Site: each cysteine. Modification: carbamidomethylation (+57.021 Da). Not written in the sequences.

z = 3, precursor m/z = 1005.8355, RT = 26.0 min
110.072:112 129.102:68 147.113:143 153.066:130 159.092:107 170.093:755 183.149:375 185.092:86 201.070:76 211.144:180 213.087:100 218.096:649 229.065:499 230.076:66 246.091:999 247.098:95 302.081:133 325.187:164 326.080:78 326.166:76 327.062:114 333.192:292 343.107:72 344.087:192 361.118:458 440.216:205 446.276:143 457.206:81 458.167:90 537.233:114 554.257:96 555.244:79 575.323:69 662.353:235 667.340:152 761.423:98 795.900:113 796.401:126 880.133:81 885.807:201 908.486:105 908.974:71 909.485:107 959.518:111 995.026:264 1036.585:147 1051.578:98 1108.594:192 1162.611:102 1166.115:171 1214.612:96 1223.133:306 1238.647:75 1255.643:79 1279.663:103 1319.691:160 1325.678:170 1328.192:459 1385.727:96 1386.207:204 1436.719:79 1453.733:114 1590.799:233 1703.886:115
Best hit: NMDPLNDNIATLLHQSSDKFVSELWK
Confidence in the match: high, 99%
Modifications: none; Formula: C133H207N35O43S; Theoretical neutral mass: 3014.4808 Da; Share of listed intensity explained: 80%; Bond coverage: 23 of 25; Precursor neutral mass: 3014.485 Da
Peak annotations:
b2+ 246.091
a2+ 218.096
b2-NH3+ 229.065
y23++ 1328.192
b3+ 361.118
PL-CO internal 183.149
y21++ 1223.133
y2+ 333.192
y17++ 995.026
y5+ 662.353
y13+ 1590.799
DPLN internal 440.216
y19++ 1108.594
b3-NH3+ 344.087
PL internal 211.144
y20++ 1166.115
y11+ 1325.678
PLN internal 325.187
y23-NH3++ 1319.691
PLNDNI internal 667.340
y8+ 1036.585
y1+ 147.113
y3+ 446.276
y13++ isotope 796.401
y14+ 1703.886
y12+ 1453.733
y13++ 795.900
Imm-H 110.072
y16++ 959.518
Imm-W 159.092
y7+ isotope 909.485
y7+ 908.486
y22++ 1279.663
DP internal 213.087
y6+ 761.423
y18++ 1051.578
PLNDN internal 554.257
y21-NH3++ 1214.612
y24++ 1385.727
b4+ 458.167
DP-CO internal 185.092
LNDN internal 457.206
y12-NH3+ 1436.719
y10+ 1238.647
b3-H2O+ 343.107
y15++ 908.974
y4+ 575.323
y1-H2O+ 129.102
ND internal 230.076

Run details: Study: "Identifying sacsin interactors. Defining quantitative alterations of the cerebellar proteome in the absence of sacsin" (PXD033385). The study's record names Homo sapiens and Mus musculus. Experimental condition: strain: SH-SY5Y; material: SH-SY5Y cells differentiated into neurons; genotype: wild type; treatment: anti-sacsin immunoprecipitation; extract: sacsin immunoprecipitation eluate; method: Q Exactive HF. The enzyme used for digestion was trypsin. MS2 fragmentation method: HCD.